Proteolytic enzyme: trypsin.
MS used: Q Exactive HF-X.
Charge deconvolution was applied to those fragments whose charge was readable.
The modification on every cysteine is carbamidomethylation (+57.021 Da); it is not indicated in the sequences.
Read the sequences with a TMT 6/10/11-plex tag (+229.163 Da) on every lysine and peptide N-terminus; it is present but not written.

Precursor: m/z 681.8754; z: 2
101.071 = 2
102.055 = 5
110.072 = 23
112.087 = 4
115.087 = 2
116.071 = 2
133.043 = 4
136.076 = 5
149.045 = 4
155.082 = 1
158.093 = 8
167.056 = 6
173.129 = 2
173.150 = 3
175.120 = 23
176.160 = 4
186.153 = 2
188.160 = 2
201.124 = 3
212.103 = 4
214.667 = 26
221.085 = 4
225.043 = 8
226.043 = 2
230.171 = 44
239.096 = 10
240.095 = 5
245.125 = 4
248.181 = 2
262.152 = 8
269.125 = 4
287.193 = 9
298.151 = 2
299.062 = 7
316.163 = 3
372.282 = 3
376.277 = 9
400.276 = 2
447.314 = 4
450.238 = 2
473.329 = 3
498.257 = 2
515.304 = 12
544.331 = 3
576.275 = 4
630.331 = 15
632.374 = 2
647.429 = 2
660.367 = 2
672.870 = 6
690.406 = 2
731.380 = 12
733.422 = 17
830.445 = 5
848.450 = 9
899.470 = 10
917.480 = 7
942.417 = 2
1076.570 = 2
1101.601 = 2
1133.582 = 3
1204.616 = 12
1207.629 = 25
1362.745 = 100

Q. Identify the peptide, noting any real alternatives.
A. GLDDTVSIASR
Chance of being right: 0.99
Runners-up: nothing close

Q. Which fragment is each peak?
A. 1362.745 -> precursor; 230.171 -> tag ion; 175.120 -> y(1); 733.422 -> y(7); 630.331 -> b(4); 515.304 -> b(3); 731.380 -> b(5); 899.470 -> b(7)-H2O; 287.193 -> b(1); 848.450 -> y(8); 158.093 -> y(1)-NH3; 262.152 -> y(2); 917.480 -> b(7); 672.870 -> precursor-H2O++; 830.445 -> b(6); 245.125 -> y(2)-NH3; 112.087 -> Imm-R-NH3; 372.282 -> a(2); 316.163 -> y(3)-NH3; 1101.601 -> b(9); 1076.570 -> y(10); 400.276 -> b(2); 632.374 -> y(6)